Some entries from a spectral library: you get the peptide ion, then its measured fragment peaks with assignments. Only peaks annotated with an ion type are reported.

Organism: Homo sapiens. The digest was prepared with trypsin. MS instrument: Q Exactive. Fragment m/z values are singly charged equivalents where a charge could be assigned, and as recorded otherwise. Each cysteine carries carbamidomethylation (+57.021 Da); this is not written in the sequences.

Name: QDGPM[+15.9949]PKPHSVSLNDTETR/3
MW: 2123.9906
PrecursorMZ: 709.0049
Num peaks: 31
207.124 80 int(PH-CO)
226.082 127 b2-H2O
226.155 259 int(PK)
227.066 99 b2-NH3
235.119 283 int(PH)
244.092 87 b2
259.140 55 y2-NH3
276.167 344 y2
322.150 39 int(PHS)
381.141 150 b4-NH3
460.264 87 int(PKPH)
506.257 488 y4
528.179 52 b5-NH3
547.298 80 int(PKPHS)
620.805 45 y11-H2O(2+)
718.304 50 y6-NH3
735.327 485 y6
848.411 285 y7
917.438 44 y8-H2O
935.444 999 y8
941.460 40 y17(2+)
987.438 104 b9-NH3
1034.510 330 y9
1074.473 68 b10-NH3
1103.529 178 y10-H2O
1121.545 577 y10
1258.600 139 y11
1337.654 83 y12-H2O
1355.661 543 y12
1580.803 95 y14
1817.913 117 y17-CH4SO
Confidence: near certain, 99%